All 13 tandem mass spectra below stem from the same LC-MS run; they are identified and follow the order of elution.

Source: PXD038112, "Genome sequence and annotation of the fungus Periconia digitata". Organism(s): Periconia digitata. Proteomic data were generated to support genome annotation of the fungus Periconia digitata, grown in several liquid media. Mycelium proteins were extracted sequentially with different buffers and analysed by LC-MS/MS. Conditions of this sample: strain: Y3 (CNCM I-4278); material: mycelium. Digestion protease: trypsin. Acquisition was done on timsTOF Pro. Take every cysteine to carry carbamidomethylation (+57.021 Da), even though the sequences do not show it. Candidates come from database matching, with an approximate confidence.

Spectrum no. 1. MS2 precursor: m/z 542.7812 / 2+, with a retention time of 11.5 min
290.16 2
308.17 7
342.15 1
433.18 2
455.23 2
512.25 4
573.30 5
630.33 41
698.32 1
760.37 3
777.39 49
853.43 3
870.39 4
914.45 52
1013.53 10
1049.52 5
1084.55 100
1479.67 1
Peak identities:
- 290.16: b3-18
- 308.17: b3
- 342.15: int HFG
- 455.23: b4
- 512.25: b5
- 573.30: y6
- 630.33: y7
- 760.37: y8-17
- 777.39: y8
- 853.43: b9
- 914.45: y9
- 1013.53: y10
- 1084.55: precursor
Hits: {"AVHFGGGNIGR": 0.99}
Theoretical neutral mass: 1083.5574 Da; Explained intensity: 96%; Bond coverage: 6 of 10; Precursor neutral mass: 1083.548 Da

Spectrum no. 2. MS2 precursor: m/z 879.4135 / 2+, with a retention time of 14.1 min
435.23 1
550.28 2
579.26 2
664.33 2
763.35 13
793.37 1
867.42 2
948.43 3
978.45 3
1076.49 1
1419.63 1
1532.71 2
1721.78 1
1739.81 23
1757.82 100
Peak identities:
- 550.28: b5-17
- 664.33: b6-18
- 763.35: y9
- 793.37: b7-17
- 867.42: b8
- 948.43: y11
- 978.45: b9-17
- 1076.49: y12
- 1419.63: y15
- 1532.71: y16
- 1757.82: precursor
Hits: {"QPLLDDQGQPSGSGSGSK": 0.90}
Theoretical neutral mass: 1756.8228 Da; Explained intensity: 83%; Bond coverage: 6 of 17; Precursor neutral mass: 1756.812 Da

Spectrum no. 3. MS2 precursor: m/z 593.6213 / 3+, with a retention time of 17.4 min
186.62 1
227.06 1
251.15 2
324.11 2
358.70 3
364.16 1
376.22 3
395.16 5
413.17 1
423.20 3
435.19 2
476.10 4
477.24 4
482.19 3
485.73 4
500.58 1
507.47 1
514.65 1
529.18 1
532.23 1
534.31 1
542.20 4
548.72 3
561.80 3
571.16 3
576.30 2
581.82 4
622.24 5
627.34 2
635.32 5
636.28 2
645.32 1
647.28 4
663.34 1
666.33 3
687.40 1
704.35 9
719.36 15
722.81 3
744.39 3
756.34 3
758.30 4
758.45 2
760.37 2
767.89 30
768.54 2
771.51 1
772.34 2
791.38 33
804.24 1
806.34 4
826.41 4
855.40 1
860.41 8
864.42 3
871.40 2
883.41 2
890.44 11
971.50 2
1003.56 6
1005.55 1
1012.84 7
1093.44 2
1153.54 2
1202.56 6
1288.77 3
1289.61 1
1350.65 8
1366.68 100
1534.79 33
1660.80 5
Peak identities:
- 227.06: b2-18
- 251.15: int HL
- 324.11: b3-18
- 364.16: int PEH
- 395.16: b4-18
- 413.17: b4
- 435.19: int APEH
- 477.24: int PEHL
- 485.73: b9-18^2+
- 561.80: y11-18^2+
- 635.32: y12^2+
- 663.34: int PEHLVS
- 704.35: y7
- 719.36: y14^2+
- 758.30: b7-18
- 767.89: y15^2+
- 791.38: y8
- 871.40: b8-18
- 890.44: y9
- 1366.68: y13
- 1534.79: y15
Hits: {"EDPAPEHLVSNGSAEVK": 0.90}
Theoretical neutral mass: 1777.8483 Da; Explained intensity: 65%; Bond coverage: 7 of 16; Precursor neutral mass: 1777.842 Da

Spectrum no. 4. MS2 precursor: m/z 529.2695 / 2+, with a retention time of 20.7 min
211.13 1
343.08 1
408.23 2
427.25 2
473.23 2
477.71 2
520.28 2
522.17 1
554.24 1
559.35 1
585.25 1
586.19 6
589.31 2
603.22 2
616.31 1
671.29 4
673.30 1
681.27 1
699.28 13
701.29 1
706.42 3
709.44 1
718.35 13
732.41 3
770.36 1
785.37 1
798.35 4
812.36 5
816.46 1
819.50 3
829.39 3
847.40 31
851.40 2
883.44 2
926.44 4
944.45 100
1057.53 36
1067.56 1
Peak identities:
- 586.19: int PEEDD
- 589.31: y5
- 681.27: b6-18
- 699.28: b6
- 718.35: y6
- 812.36: b7
- 829.39: y7-18
- 847.40: y7
- 926.44: y8-18
- 944.45: y8
- 1057.53: precursor
Hits: {"LPEEDDLVK": 0.99}
Theoretical neutral mass: 1056.5339 Da; Explained intensity: 82%; Bond coverage: 6 of 8; Precursor neutral mass: 1056.524 Da

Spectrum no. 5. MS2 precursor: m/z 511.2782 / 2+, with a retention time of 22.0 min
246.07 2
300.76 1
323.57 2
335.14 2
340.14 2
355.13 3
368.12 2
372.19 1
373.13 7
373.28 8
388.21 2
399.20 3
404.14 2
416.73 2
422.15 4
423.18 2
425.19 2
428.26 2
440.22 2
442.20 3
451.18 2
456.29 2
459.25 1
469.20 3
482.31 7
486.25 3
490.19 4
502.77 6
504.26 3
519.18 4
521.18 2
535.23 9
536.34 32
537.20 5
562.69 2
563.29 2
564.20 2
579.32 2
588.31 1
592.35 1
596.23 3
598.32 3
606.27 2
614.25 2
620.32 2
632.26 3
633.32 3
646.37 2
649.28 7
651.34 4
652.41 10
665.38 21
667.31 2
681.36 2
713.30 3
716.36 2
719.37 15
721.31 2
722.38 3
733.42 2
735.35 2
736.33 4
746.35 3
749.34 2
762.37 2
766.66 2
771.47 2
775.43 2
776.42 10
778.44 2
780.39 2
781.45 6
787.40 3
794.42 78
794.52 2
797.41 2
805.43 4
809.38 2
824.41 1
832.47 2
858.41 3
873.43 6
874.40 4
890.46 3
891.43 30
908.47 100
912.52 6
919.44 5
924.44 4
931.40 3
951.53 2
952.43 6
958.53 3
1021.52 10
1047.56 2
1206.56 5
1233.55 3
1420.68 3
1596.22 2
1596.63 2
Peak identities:
- 340.14: b3-17
- 373.13: int NEE
- 373.28: y3
- 502.77: precursor-17^2+
- 536.34: y4
- 632.26: b5-17
- 649.28: b5
- 665.38: y5
- 762.37: b6
- 776.42: y6-18
- 794.42: y6
- 858.41: b7-17
- 890.46: y7-18
- 891.43: y7-17
- 908.47: y7
Hits: {"LNEEYILK": 0.99}
Theoretical neutral mass: 1020.5492 Da; Explained intensity: 54%; Bond coverage: 6 of 7; Precursor neutral mass: 1020.542 Da

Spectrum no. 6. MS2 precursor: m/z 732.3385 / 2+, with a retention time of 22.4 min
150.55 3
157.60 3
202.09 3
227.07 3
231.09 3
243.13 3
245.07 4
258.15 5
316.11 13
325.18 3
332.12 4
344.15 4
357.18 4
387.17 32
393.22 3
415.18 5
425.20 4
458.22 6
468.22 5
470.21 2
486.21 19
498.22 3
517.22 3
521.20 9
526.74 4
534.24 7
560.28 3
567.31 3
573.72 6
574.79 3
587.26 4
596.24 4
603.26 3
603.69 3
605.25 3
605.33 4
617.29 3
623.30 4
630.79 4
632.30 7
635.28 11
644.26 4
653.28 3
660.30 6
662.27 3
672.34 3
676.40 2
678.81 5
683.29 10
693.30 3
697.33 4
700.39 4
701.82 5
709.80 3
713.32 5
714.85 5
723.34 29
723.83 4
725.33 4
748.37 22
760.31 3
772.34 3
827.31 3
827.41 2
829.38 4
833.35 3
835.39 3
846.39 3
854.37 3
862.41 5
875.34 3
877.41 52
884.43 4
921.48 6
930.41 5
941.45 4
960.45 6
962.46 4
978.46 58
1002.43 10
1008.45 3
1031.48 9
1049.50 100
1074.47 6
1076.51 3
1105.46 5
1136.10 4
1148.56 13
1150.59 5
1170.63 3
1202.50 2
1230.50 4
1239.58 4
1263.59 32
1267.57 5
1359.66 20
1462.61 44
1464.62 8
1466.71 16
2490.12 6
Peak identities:
- 227.07: int ED-18
- 243.13: int EL
- 245.07: int ED
- 316.11: b3
- 344.15: int EDV
- 415.18: b4
- 458.22: a5
- 486.21: b5
- 534.24: y4
- 574.79: y10^2+
- 587.26: b6
- 623.30: y11-18^2+
- 632.30: y11^2+
- 635.28: y5
- 723.34: precursor-18^2+
- 723.83: precursor-17^2+
- 748.37: y6
- 829.38: b8
- 877.41: y7
- 960.45: y8-18
- 978.46: y8
- 1031.48: y9-18
- 1049.50: y9
- 1148.56: y10
- 1263.59: y11
Hits: {"AEDVATELTEEEK": 0.99}
Theoretical neutral mass: 1462.6675 Da; Explained intensity: 51%; Bond coverage: 8 of 12; Precursor neutral mass: 1462.662 Da

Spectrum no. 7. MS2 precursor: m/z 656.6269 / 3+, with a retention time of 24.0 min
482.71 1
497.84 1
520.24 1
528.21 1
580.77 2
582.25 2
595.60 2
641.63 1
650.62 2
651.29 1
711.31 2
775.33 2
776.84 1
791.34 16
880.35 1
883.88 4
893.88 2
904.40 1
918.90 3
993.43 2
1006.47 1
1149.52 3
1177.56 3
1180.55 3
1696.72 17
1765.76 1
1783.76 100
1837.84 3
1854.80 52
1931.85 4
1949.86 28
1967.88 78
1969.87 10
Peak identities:
- 650.62: precursor-18^3+
- 775.33: y13^2+
- 791.34: y7
- 883.88: y15-17^2+
- 918.90: y16-18^2+
- 1177.56: b10
- 1696.72: y14
- 1765.76: y15-18
- 1783.76: y15
- 1854.80: y16
- 1967.88: precursor
Hits: {"IASFEYDHTLPEDSTDK": 0.90}
Theoretical neutral mass: 1966.8796 Da; Explained intensity: 79%; Bond coverage: 5 of 16; Precursor neutral mass: 1966.859 Da

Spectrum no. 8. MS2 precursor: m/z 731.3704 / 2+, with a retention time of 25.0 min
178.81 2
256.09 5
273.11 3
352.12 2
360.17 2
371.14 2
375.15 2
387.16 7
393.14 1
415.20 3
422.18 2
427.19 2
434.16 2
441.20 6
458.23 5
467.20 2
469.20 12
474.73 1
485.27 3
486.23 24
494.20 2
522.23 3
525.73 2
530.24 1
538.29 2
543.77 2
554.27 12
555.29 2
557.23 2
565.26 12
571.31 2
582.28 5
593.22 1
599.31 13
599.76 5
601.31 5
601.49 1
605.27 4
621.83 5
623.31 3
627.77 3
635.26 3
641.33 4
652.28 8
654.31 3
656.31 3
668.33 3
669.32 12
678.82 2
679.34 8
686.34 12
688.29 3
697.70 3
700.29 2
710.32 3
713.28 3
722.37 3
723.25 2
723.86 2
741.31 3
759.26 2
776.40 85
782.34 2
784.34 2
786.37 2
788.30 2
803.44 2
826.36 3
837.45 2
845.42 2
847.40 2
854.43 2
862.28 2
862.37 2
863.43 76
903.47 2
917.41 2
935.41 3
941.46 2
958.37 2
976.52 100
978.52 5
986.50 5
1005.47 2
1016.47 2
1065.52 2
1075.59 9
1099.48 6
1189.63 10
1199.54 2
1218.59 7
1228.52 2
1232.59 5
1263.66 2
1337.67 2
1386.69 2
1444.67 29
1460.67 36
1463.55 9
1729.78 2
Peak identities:
- 256.09: b3-17
- 387.16: b4
- 458.23: a5
- 469.20: b5-17
- 486.23: b5
- 538.29: y10^2+
- 571.31: a6
- 582.28: b6-17
- 599.31: b6
- 621.83: y12-18^2+
- 668.33: b7-18
- 669.32: b7-17
- 679.34: y13-17^2+
- 686.34: b7
- 722.37: precursor-18^2+
- 776.40: y7
- 845.42: y8-18
- 854.43: b9
- 863.43: y8
- 941.46: b10
- 976.52: y9
- 1075.59: y10
- 1189.63: y11
Hits: {"SNANVLSPASFQAR": 0.99}
Theoretical neutral mass: 1460.7372 Da; Explained intensity: 59%; Bond coverage: 7 of 13; Precursor neutral mass: 1460.726 Da

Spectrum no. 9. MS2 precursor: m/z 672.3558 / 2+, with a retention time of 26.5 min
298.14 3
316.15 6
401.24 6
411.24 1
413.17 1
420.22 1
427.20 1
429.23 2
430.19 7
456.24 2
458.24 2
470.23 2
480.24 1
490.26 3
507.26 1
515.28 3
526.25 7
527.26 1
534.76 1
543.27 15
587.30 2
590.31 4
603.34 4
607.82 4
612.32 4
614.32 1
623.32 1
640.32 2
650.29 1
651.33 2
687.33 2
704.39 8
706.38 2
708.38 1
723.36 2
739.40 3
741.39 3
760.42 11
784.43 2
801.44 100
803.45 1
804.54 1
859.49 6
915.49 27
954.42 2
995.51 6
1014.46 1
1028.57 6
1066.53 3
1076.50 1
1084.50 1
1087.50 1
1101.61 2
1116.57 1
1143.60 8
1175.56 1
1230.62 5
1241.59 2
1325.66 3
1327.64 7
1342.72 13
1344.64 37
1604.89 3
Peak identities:
- 298.14: b3-18
- 316.15: b3
- 401.24: a4
- 429.23: b4
- 430.19: int SDLN
- 458.24: y8^2+
- 490.26: y4
- 515.28: a5
- 526.25: b5-17
- 543.27: b5
- 603.34: y5
- 640.32: b6
- 704.39: y6
- 723.36: b7-18
- 741.39: b7
- 784.43: y7-17
- 801.44: y7
- 915.49: y8
- 1028.57: y9
- 1143.60: y10
- 1230.62: y11
Hits: {"ISDLNPTLVDTR": 0.99}
Theoretical neutral mass: 1342.7092 Da; Explained intensity: 60%; Bond coverage: 8 of 11; Precursor neutral mass: 1342.697 Da

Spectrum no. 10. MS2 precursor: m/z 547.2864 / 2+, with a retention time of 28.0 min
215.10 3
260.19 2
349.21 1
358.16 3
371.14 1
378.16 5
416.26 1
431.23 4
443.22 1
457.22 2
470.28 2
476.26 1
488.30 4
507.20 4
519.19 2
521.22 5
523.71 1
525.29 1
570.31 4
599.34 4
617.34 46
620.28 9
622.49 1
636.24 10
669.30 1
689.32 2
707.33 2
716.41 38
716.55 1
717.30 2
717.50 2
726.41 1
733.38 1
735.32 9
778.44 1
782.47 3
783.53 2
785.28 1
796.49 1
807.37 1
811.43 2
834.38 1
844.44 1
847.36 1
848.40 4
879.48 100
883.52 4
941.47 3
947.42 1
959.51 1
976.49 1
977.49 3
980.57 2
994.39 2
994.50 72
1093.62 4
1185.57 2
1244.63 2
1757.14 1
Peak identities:
- 215.10: b2
- 260.19: y2
- 358.16: int VEE
- 378.16: b3
- 470.28: y4-18
- 488.30: y4
- 507.20: int DYVE
- 521.22: int YVEE
- 617.34: y5
- 716.41: y6
- 717.30: b6-18
- 735.32: b6
- 834.38: b7
- 879.48: y7
- 976.49: y8-18
- 994.50: y8
Hits: {"VDYVEEVIK": 0.99}
Theoretical neutral mass: 1092.5703 Da; Explained intensity: 75%; Bond coverage: 7 of 8; Precursor neutral mass: 1092.558 Da

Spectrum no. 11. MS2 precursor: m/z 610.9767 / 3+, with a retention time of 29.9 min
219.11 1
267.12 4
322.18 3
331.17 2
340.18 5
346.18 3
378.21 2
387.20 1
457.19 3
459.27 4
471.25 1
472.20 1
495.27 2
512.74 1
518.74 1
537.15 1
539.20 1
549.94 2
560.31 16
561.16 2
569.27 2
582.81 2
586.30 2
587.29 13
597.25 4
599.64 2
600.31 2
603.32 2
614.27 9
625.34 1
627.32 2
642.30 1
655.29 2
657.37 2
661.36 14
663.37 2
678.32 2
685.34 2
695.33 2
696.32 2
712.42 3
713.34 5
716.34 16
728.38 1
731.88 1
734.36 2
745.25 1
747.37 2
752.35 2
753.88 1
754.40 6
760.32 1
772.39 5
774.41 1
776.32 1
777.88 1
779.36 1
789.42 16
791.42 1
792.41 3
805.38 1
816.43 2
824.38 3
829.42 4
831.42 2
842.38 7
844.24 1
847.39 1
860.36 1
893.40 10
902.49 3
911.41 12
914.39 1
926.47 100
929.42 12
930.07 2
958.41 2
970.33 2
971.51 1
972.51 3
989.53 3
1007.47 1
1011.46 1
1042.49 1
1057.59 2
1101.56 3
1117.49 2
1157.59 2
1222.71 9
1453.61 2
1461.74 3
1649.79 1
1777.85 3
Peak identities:
- 322.18: y6-18^2+
- 346.18: y3
- 459.27: y4
- 472.20: int ENEV
- 495.27: y9^2+
- 560.31: y5
- 597.25: b5-17
- 600.31: y11-18^2+
- 614.27: b5
- 661.36: y6
- 695.33: b6-18
- 696.32: b6-17
- 713.34: b6
- 772.39: y7-17
- 789.42: y7
- 824.38: b7-18
- 842.38: b7
- 902.49: y8
- 911.41: b8-18
- 929.42: b8
- 971.51: y9-18
- 972.51: y9-17
- 989.53: y9
- 1042.49: b9
- 1101.56: y10-17
Hits: {"QLENEVESLQTTIGNR": 0.99}
Theoretical neutral mass: 1829.9119 Da; Explained intensity: 34%; Bond coverage: 9 of 15; Precursor neutral mass: 1829.908 Da

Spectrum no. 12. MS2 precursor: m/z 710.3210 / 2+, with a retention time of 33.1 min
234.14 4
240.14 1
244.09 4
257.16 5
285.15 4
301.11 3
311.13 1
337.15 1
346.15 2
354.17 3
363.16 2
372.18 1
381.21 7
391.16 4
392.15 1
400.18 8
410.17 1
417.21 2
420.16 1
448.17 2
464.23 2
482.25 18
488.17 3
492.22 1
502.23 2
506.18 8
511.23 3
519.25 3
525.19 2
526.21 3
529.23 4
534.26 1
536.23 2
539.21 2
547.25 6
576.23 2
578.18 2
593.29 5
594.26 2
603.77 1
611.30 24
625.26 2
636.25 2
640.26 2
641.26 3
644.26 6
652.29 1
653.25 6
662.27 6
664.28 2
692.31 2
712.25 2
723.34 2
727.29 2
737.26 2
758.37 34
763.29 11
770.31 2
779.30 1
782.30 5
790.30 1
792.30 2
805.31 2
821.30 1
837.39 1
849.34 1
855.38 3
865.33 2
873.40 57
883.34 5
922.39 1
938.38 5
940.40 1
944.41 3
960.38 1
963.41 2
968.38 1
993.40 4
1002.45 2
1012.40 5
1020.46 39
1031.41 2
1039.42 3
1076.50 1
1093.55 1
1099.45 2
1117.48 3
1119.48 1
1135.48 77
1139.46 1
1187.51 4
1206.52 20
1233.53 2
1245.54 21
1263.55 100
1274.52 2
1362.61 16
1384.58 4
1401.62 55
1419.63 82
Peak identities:
- 234.14: y2
- 257.16: a4
- 285.15: b4
- 372.18: a5
- 381.21: y3
- 391.16: int GADF
- 400.18: b5
- 410.17: int FDF
- 482.25: y4
- 502.23: y8-17^2+
- 519.25: a6
- 525.19: int DFDF
- 529.23: b6-18
- 539.21: int FDFE
- 547.25: b6
- 593.29: y5-18
- 594.26: y5-17
- 603.77: y10^2+
- 611.30: y5
- 644.26: b7-18
- 662.27: b7
- 758.37: y6
- 855.38: y7-18
- 873.40: y7
- 938.38: b9
- 1002.45: y8-18
- 1020.46: y8
- 1039.42: b10
- 1117.48: y9-18
- 1135.48: y9
- 1206.52: y10
- 1245.54: y11-18
- 1263.55: y11
- 1362.61: y12
- 1419.63: precursor
Hits: {"GVGADFDFETFSK": 0.99}
Theoretical neutral mass: 1418.6354 Da; Explained intensity: 74%; Bond coverage: 11 of 12; Precursor neutral mass: 1418.627 Da

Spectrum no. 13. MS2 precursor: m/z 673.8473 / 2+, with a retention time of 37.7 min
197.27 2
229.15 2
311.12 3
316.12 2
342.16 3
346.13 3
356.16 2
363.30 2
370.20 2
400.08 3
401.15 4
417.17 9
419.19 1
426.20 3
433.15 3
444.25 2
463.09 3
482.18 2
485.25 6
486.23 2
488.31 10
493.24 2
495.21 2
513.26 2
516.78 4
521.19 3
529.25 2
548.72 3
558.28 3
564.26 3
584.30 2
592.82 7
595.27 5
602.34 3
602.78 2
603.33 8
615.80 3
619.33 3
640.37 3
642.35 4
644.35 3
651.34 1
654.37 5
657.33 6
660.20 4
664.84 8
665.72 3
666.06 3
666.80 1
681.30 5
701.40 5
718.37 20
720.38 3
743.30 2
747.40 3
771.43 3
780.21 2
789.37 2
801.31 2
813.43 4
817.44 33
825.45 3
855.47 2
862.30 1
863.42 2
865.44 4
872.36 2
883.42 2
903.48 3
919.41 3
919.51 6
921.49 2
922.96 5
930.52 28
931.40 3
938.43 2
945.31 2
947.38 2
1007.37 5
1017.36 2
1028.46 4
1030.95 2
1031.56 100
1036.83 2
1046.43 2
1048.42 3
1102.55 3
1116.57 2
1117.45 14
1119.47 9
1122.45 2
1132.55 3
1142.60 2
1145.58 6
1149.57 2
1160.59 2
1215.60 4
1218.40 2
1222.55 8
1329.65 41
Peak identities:
- 316.12: b2
- 417.17: b3
- 488.31: y4
- 664.84: precursor-18^2+
- 718.37: y6
- 817.44: y7
- 930.52: y8
- 1031.56: y9
- 1142.60: y10-18
- 1160.59: y10
Hits: {"WETLVDDLISR": 0.99}
Theoretical neutral mass: 1345.6878 Da; Explained intensity: 40%; Bond coverage: 6 of 10; Precursor neutral mass: 1345.680 Da